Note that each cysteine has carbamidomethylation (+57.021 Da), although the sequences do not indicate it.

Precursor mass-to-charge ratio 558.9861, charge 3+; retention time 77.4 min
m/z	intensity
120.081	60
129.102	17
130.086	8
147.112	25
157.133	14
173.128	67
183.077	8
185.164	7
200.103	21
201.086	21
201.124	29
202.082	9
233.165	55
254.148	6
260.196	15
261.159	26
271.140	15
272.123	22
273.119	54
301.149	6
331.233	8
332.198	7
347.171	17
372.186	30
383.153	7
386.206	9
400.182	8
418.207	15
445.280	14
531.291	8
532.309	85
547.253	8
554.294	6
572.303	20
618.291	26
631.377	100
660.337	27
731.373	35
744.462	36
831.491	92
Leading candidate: IFAQAEAISLVSNAIK 50%; or IFAQAEAISIVSNAIK 50%
Assignments under the best match: y1 at 147.11 | y2 at 260.20 | y3 at 331.23 | y4 at 445.28 | y5 at 532.31 | y6 at 631.38 | y7 at 744.46 | y8 at 831.49 | b2 at 261.16 | b3 at 332.20 | b5 at 531.29 | b6 at 660.34 | b7 at 731.37 | y1-18 at 129.10 | y1-17 at 130.09 | a2 at 233.17 | int. IS-28 at 173.13 | int. AE-18 at 183.08 | int. AQ at 200.10 | int. AE at 201.09 | int. IS at 201.12 | int. SN at 202.08 | int. AQA at 271.14 | int. AEA at 272.12 | int. SNA at 273.12 | int. VSN at 301.15 | int. FAQ at 347.17 | int. VSNA at 372.19 | int. SNAI at 386.21 | int. AQAE at 400.18 | int. FAQA at 418.21 | imm. F at 120.08

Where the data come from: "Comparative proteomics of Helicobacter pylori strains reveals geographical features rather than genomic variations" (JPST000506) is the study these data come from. Recorded for this sample: organism: Helicobacter pylori. Proteins were cut into peptides with trypsin.